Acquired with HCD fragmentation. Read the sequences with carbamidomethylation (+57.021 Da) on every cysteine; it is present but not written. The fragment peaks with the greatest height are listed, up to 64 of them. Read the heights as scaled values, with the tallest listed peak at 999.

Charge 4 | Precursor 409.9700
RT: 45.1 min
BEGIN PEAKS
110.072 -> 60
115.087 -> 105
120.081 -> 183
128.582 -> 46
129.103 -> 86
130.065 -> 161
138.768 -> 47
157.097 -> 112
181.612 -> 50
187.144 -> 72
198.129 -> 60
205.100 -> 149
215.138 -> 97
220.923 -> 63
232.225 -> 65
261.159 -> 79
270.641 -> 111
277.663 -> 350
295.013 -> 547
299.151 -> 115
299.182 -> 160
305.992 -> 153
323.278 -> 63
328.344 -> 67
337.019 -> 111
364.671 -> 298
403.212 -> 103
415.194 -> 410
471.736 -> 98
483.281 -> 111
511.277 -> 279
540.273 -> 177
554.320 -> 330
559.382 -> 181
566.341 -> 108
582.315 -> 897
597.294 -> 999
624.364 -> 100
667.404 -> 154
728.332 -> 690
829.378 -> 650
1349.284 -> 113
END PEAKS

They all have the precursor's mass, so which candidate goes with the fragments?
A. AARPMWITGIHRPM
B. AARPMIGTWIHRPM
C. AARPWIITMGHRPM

The answer is C, AARPWIITMGHRPM.

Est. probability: 99%
Assigned peaks: 110.072 (imm(H)), 115.087 (a2), 187.144 (internal IT-CO), 215.138 (internal IT), 270.641 (y4(2+)), 299.151 (y5(2+)), 299.182 (b3), 364.671 (y6(2+)), 403.212 (y3), 415.194 (y7(2+)), 471.736 (y8(2+)), 511.277 (internal ARPW), 540.273 (y4), 554.320 (a5), 582.315 (b5), 597.294 (y5), 728.332 (y6), 829.378 (y7)